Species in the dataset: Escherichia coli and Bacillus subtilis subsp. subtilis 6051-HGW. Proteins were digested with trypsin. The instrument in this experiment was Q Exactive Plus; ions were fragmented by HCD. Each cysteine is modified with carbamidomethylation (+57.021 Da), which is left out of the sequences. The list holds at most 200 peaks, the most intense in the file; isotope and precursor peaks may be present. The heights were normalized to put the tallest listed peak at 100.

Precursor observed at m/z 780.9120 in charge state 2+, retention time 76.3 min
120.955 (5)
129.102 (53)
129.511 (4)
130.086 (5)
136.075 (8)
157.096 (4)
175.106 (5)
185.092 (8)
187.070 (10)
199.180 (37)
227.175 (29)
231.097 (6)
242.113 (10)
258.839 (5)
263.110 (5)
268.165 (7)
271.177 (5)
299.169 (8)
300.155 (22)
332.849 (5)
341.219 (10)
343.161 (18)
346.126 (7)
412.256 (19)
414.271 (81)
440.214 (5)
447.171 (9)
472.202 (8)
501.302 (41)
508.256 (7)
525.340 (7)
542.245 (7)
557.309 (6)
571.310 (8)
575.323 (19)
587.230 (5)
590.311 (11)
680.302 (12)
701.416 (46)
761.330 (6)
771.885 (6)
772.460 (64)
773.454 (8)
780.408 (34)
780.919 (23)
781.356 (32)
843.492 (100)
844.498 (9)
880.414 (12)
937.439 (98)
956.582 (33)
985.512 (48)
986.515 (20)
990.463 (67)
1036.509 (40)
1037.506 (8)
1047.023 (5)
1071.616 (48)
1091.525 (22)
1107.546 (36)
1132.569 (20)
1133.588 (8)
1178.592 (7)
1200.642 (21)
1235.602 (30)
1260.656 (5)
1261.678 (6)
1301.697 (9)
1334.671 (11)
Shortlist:
1. GTTTEDIAASISPGLK - 99%
Bond coverage: 9 of 15 | Observed mass: 1559.809 Da | Order taken from the database: G1-T3, S10-I11, P13-K16
Labelled peaks: 414.271 (y4) | 501.302 (y5) | 701.416 (y7) | 772.460 (y8) | 843.492 (y9) | 956.582 (y10) | 1071.616 (y11) | 1200.642 (y12) | 1301.697 (y13) | 129.102 (y1-H2O) | 130.086 (y1-NH3) | 242.113 (b3-H2O) | 343.161 (b4-H2O) | 472.202 (b5-H2O) | 587.230 (b6-H2O) | 268.165 (int. PGL) | 300.155 (int. DIA) | 346.126 (int. TED) | 447.171 (int. TTED) | 844.498 (y9 isotope)